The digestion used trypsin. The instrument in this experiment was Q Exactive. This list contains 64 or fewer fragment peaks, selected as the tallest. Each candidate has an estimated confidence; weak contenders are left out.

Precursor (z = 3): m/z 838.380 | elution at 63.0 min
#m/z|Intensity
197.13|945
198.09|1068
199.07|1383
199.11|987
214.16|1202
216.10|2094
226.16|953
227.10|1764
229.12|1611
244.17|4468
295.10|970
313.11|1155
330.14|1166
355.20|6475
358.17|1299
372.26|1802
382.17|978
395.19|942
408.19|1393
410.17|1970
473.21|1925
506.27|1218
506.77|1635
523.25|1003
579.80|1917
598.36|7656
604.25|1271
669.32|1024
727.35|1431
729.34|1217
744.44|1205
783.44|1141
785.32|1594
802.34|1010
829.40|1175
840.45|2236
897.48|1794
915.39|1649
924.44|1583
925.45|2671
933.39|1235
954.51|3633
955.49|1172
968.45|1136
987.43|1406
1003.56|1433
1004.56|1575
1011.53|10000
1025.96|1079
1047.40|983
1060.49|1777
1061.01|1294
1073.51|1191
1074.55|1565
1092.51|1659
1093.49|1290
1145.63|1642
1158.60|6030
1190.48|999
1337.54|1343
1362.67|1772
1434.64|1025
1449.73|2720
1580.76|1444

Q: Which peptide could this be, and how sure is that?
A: QSNPLM[Oxidation]DMMSGFFGGGGGQPEKPK (prob. 98%)

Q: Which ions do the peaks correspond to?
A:
- y2, 244.17
- y3, 372.26
- y5, 598.36
- y7, 783.44
- y8, 840.45
- y9, 897.48
- y10, 954.51
- y11, 1011.53
- y11++, 506.27
- y12, 1158.60
- y12++, 579.80
- y14, 1362.67
- y15, 1449.73
- y16, 1580.76
- y19++, 987.43
- y21++, 1092.51
- b2, 216.10
- b3, 330.14
- b7, 802.34
- b8, 933.39
- y2-H2O, 226.16
- y6-NH3++, 355.20
- b2-H2O, 198.09
- b2-NH3, 199.07
- b3-NH3, 313.11
- b4-NH3, 410.17
- b5-NH3, 523.25
- b7-NH3, 785.32
- b8-H2O, 915.39
- b9-NH3, 1047.40
- b11-H2O, 1190.48
- b12-H2O, 1337.54
- int. PE-CO, 199.11
- int. PE, 227.10
- int. PLM[Oxidation]D, 473.21
- int. PLM[Oxidation]DM, 604.25
Apparently also in the isolation window: NSPEQLIVASNDVAASTAQLVAASR [z=3] - b6 669.32, y7 744.44, y10 1003.56, y12 1145.63